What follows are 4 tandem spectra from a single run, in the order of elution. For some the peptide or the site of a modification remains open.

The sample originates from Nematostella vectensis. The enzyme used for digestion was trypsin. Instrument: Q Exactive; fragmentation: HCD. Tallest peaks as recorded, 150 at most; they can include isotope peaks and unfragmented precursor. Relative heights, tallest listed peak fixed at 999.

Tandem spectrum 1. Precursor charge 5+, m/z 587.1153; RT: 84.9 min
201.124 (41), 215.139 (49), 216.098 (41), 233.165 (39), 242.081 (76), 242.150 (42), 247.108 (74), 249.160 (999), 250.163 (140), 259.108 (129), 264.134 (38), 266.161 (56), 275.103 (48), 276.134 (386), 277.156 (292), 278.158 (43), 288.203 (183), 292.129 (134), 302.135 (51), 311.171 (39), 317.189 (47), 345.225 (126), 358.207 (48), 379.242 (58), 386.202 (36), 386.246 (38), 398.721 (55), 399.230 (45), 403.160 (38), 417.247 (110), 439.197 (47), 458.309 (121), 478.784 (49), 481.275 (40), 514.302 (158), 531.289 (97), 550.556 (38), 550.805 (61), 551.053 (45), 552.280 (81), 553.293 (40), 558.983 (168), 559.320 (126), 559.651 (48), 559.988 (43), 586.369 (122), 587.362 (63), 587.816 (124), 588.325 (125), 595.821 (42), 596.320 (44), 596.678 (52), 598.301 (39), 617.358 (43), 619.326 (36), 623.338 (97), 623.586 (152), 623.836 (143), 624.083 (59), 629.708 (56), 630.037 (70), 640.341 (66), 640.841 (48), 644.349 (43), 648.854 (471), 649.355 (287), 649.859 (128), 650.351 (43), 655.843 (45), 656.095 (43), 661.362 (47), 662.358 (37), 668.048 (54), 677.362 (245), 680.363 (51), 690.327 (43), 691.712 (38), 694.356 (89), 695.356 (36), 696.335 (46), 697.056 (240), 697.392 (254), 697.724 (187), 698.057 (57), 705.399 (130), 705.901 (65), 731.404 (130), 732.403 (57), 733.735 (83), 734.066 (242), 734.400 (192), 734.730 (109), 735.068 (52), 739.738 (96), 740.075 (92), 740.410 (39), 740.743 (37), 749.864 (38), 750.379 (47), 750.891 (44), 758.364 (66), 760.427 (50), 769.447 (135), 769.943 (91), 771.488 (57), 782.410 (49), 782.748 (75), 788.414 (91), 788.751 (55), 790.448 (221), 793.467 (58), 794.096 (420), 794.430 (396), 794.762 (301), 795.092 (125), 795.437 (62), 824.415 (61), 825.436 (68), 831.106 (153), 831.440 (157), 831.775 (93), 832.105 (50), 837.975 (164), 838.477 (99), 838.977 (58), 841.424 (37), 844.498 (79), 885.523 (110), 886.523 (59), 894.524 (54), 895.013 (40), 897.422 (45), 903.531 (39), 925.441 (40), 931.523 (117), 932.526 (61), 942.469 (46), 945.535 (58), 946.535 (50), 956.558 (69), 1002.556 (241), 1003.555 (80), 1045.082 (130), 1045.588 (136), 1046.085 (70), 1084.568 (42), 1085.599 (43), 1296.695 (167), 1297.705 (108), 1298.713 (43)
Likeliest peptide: YIFQYQSDVIHKIPNEANK[+57.0215]QIGLR [medium]
Marked peaks:
288.203 → y2
345.225 → y3
458.309 → y4
771.488 → y6
386.246 → y6 2+
885.523 → y7
956.558 → y8
478.784 → y8 2+
1085.599 → y9
1296.695 → y11
648.854 → y11 2+
705.399 → y12 2+
769.447 → y13 2+
837.975 → y14 2+
558.983 → y14 3+
894.524 → y15 2+
596.678 → y15 3+
629.708 → y16 3+
668.048 → y17 3+
1045.082 → y18 2+
697.056 → y18 3+
739.738 → y19 3+
794.096 → y20 3+
277.156 → b2
552.280 → b4
825.436 → b20 3+
640.341 → y11-NH3 2+
760.427 → y13-H2O 2+
249.160 → a2
216.098 → internal QS
242.150 → internal QI
264.134 → internal QY-CO
266.161 → internal HK
276.134 → internal FQ
292.129 → internal QY
302.135 → internal SDV
379.242 → internal IHK
439.197 → internal FQY
250.163 → a2 M+1
278.158 → b2 M+1
559.320 → y14 3+ M+1
559.651 → y14 3+ M+2
559.988 → y14 3+ M+3
630.037 → y16 3+ M+1
640.841 → y11-NH3 2+ M+1
649.355 → y11 2+ M+1
649.859 → y11 2+ M+2
697.392 → y18 3+ M+1
697.724 → y18 3+ M+2
698.057 → y18 3+ M+3
705.901 → y12 2+ M+1
740.075 → y19 3+ M+1
740.410 → y19 3+ M+2
740.743 → y19 3+ M+3
769.943 → y13 2+ M+1
794.430 → y20 3+ M+1
794.762 → y20 3+ M+2
795.092 → y20 3+ M+3
838.477 → y14 2+ M+1
838.977 → y14 2+ M+2
886.523 → y7 M+1
1045.588 → y18 2+ M+1
1046.085 → y18 2+ M+2
1297.705 → y11 M+1
1298.713 → y11 M+2

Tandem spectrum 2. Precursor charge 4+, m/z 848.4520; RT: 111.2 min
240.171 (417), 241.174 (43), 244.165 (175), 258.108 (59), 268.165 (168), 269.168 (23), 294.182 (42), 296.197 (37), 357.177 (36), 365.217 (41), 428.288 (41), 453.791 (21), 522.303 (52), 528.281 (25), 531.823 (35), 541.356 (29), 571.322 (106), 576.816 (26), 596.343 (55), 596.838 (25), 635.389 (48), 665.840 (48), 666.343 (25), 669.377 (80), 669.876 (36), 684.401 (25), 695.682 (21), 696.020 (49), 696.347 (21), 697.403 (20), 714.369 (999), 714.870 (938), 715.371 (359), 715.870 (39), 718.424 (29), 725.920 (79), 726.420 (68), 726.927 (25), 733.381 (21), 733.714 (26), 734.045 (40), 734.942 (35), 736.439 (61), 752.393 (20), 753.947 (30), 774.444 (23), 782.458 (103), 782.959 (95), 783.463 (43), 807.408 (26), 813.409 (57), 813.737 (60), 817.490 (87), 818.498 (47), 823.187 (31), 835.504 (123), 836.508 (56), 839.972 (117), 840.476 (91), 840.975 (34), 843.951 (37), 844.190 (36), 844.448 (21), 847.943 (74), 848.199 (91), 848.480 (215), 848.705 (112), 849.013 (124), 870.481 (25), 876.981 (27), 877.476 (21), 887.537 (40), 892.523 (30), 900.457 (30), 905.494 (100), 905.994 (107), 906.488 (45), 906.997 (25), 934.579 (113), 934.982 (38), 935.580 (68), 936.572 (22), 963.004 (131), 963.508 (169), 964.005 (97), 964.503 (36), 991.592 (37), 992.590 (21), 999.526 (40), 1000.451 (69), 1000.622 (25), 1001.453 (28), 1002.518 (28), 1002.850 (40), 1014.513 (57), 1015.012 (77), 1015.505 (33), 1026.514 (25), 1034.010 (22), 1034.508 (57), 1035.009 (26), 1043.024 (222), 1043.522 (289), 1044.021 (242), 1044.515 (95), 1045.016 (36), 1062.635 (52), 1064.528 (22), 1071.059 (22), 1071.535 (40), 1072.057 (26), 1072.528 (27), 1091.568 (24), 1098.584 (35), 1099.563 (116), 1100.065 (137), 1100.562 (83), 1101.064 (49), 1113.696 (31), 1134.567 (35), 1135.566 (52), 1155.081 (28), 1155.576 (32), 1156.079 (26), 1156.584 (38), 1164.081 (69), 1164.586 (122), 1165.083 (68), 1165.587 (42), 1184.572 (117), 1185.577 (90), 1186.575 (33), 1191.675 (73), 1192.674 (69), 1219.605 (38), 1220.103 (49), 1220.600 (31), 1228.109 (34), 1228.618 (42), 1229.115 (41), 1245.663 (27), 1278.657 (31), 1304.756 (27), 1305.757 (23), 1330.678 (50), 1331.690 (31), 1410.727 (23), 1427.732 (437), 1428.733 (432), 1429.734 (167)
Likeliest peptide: VTLAHLTVVQELC[+57.0215]DM[+15.9949]DLLK[+43.0058]TPEHFPIRR [low]
Marked peaks:
541.356 → y4
576.816 → y9 2+
734.045 → y17 3+
1278.657 → y20 2+
1026.514 → y25 3+
522.303 → b5
635.389 → b6
736.439 → b7
835.504 → b8
934.579 → b9
1062.635 → b10
531.823 → b10 2+
1191.675 → b11
596.343 → b11 2+
1304.756 → b12
1034.508 → b18 2+
1091.568 → y17-H2O 2+
296.197 → b3-H2O
718.424 → b7-H2O
817.490 → b8-H2O
843.951 → parent-H2O 4+
844.190 → parent-NH3 4+
818.498 → b8-H2O M+1
836.508 → b8 M+1
844.448 → parent-NH3 4+ M+1
935.580 → b9 M+1
1035.009 → b18 2+ M+1
1192.674 → b11 M+1
1305.757 → b12 M+1

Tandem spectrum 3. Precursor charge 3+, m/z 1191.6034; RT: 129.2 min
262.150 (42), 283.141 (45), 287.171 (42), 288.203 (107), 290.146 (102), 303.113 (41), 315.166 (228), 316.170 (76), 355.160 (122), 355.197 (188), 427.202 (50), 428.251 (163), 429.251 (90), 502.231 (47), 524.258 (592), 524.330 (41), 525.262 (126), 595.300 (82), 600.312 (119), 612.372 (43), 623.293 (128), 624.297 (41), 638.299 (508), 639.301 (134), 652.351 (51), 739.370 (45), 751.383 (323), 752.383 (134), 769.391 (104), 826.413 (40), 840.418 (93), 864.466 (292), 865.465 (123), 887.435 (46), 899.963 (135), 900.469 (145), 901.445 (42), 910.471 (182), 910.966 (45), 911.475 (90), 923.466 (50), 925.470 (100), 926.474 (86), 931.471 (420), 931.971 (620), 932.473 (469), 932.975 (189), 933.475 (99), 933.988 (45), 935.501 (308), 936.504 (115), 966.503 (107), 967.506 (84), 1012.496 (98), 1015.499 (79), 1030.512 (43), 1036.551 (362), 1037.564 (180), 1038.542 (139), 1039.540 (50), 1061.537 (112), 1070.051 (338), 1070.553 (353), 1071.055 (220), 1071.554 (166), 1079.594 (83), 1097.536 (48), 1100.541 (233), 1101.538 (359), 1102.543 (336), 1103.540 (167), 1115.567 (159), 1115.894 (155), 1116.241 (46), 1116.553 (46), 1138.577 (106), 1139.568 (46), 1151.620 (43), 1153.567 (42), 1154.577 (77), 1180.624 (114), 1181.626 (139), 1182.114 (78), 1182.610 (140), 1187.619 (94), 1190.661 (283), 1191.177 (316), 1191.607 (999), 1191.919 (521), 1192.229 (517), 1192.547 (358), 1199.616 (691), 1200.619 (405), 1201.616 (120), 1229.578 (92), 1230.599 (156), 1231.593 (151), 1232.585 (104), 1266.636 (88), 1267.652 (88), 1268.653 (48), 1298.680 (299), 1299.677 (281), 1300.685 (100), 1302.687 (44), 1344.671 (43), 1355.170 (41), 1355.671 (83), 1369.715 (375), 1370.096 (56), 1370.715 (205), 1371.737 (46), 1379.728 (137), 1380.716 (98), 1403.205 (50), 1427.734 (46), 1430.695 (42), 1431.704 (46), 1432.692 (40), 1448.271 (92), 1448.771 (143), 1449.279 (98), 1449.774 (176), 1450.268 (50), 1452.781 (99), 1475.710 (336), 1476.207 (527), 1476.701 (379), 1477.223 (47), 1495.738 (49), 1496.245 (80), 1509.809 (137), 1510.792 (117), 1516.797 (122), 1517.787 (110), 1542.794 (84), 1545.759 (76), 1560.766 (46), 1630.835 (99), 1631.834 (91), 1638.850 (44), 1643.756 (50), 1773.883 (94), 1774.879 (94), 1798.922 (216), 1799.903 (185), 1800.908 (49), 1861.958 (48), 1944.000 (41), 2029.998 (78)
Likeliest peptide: LDPEKWGVNVQIYSGSPANFAVYTALLNPHDR as its M+1 isotope [high]
Mods: none; Backbone bonds with an ion: 21 of 31; Order not shown by the fragments: L1-W6, N9-V10, S14-S16, P17-A18, D31-R32
Marked peaks:
290.146 → y2
427.202 → y3
524.258 → y4
638.299 → y5
751.383 → y6
864.466 → y7
935.501 → y8
1036.551 → y9
1199.616 → y10
600.312 → y10 2+
1298.680 → y11
1369.715 → y12
1516.797 → y13
1630.835 → y14
1798.922 → y16
899.963 → y16 2+
2029.998 → y19
1015.499 → y19 2+
1153.567 → y21 2+
769.391 → b6
826.413 → b7
925.470 → b8
1138.577 → b10
1266.636 → b11
1379.728 → b12
1542.794 → b13
1773.883 → b16
887.435 → b16 2+
283.141 → internal PAN
355.197 → internal PEK
525.262 → y4 M+1
639.301 → y5 M+1
752.383 → y6 M+1
865.465 → y7 M+1
900.469 → y16 2+ M+1
926.474 → b8 M+1
936.504 → y8 M+1
1200.619 → y10 M+1
1201.616 → y10 M+2
1299.677 → y11 M+1
1300.685 → y11 M+2
1370.715 → y12 M+1
1631.834 → y14 M+1
1774.879 → b16 M+1

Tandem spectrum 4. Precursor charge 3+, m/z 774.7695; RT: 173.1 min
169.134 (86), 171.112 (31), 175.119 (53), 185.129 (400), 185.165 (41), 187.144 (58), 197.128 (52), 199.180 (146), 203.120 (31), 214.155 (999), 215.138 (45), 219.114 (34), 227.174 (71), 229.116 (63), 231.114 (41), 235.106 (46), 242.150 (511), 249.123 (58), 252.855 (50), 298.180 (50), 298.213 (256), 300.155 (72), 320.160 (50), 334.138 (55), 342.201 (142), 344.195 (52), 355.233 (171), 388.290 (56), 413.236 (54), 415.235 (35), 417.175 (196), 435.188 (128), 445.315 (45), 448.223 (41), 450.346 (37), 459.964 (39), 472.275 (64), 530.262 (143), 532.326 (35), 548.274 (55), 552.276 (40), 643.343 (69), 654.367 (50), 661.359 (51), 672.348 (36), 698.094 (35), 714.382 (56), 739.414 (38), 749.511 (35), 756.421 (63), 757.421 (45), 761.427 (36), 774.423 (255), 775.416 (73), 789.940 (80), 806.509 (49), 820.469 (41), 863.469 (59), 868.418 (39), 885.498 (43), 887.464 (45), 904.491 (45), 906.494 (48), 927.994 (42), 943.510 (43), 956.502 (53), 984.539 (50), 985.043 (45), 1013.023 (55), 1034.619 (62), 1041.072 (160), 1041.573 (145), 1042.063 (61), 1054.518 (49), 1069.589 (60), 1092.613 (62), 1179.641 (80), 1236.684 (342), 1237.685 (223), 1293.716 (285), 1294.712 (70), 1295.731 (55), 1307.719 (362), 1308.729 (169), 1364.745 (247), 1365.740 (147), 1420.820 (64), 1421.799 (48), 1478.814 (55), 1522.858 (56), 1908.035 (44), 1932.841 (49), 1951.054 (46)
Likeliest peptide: AILLDAFTIAGSDEVTFILK[+57.0215]K [low]
Marked peaks:
445.315 → y3
806.509 → y6
1034.619 → y8
1236.684 → y10
1293.716 → y11
1364.745 → y12
739.414 → y13 2+
789.940 → y14 2+
863.469 → y15 2+
956.502 → y17 2+
1069.589 → y19 2+
185.129 → b2
298.213 → b3
242.150 → internal IAG
300.155 → internal LDA
320.160 → internal AFT
334.138 → internal DAF
342.201 → internal LLD
435.188 → internal DAFT
1237.685 → y10 M+1
1294.712 → y11 M+1
1365.740 → y12 M+1